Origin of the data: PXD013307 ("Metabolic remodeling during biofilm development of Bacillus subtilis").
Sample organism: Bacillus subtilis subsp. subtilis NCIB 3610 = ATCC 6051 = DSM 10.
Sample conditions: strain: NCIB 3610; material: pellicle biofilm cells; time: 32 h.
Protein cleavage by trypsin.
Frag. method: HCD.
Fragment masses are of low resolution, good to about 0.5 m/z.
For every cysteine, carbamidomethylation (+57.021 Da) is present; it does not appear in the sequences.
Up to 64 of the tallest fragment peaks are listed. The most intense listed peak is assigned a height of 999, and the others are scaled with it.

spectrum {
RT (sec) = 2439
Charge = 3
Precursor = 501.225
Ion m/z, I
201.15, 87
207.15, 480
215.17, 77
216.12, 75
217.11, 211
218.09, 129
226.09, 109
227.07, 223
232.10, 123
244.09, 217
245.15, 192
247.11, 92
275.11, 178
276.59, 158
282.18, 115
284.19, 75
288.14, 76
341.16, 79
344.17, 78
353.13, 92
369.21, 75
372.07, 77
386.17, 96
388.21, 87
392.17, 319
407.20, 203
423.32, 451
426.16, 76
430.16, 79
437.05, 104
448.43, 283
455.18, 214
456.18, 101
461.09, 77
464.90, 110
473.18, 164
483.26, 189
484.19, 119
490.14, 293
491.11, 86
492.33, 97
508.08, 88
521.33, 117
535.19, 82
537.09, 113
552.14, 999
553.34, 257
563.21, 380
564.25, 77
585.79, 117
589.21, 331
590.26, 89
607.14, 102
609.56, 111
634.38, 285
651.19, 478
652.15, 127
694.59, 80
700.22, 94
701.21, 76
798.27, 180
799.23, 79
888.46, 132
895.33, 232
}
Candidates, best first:
#1 NEYTVPFVCGCR [99%]
Modified residues: only the fixed ones | Theoretical neutral mass: 1500.6490 Da | Explained intensity: 43% | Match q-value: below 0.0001 | Protein match: Pyridoxal 5'-phosphate synthase subunit PdxS (pdxS, P37527) | Measured neutral mass: 1500.653 Da
What each peak is: b2 (244.09), y4²⁺ (276.59), b6²⁺ (353.13), y3 (392.17), b3 (407.20), b7²⁺ (426.16), y7²⁺ (448.43), b4-H2O (490.14), b4 (508.08), y4 (552.14), y4 M+1 (553.34), b5-H2O (589.21), b5-H2O M+1 (590.26), b5 (607.14), y5 (651.19), y5 M+1 (652.15), y6 (798.27), y6 M+1 (799.23), y7 (895.33)